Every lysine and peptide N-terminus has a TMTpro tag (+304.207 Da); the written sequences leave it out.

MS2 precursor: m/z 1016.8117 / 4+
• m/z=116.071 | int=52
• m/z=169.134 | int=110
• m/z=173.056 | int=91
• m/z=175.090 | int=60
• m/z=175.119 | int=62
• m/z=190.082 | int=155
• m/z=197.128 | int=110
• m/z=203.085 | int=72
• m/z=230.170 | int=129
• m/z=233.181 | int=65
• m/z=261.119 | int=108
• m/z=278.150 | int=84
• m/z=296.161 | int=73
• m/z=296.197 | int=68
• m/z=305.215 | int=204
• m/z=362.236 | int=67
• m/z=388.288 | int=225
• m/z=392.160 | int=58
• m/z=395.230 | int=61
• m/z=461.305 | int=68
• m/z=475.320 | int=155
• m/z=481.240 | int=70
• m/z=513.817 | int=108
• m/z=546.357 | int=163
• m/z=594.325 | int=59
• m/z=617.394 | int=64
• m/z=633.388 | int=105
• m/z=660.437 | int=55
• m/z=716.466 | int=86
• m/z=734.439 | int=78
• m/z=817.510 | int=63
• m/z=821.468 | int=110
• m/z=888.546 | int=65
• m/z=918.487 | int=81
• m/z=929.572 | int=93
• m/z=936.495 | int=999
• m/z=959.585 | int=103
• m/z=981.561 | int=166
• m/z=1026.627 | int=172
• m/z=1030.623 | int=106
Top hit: GIASTSDPPTANIKPTPVVSTPSKVTAAAMAGN - probable, 90%
Modified residues: only the fixed ones; Elemental formula: C159[13C]21H302N40[15N]6O56S; Monoisotopic mass: 4063.2445 Da; Backbone bonds with an ion: 11 of 32; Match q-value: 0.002; Protein match: Nucleoprotein TPR (TPR, P12270); Protein positions: 1657-1689; Protein's organism: Homo sapiens; Peptide ends: one end was not made by the enzyme; Order taken from the database: P8-K14, P15-A29, G32-N33
Fragment assignments:
mz,ion
169.134,int(PV-CO)
173.056,y2-NH3
175.090,int(AM-CO)
190.082,y2
197.128,int(PV)
203.085,int(AM)
261.119,y3
278.150,int(PPT-H2O)
296.161,int(PPT)
296.197,int(PVV)
305.215,intact tag
362.236,b1
392.160,y4
395.230,int(PTPV)
475.320,b2
481.240,int(PPTAN)
546.357,b3
594.325,int(PPTANI)
617.394,int(PSK)
633.388,b4
660.437,int(NIK)
716.466,int(PSKV)
734.439,b5
817.510,int(PSKVT)
821.468,b6
888.546,int(PSKVTA)
918.487,b7-H2O
929.572,int(PTANIK)
936.495,b7
981.561,b14^2

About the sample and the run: The sample was obtained from Homo sapiens. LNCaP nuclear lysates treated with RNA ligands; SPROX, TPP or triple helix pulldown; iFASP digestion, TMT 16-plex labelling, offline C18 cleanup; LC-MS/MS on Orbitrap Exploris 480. Sample conditions: strain: LNCaP; material: nuclear lysate. The peptides come from proteins digested with trypsin. The instrument in this experiment was Orbitrap Exploris 480; ions were fragmented by HCD.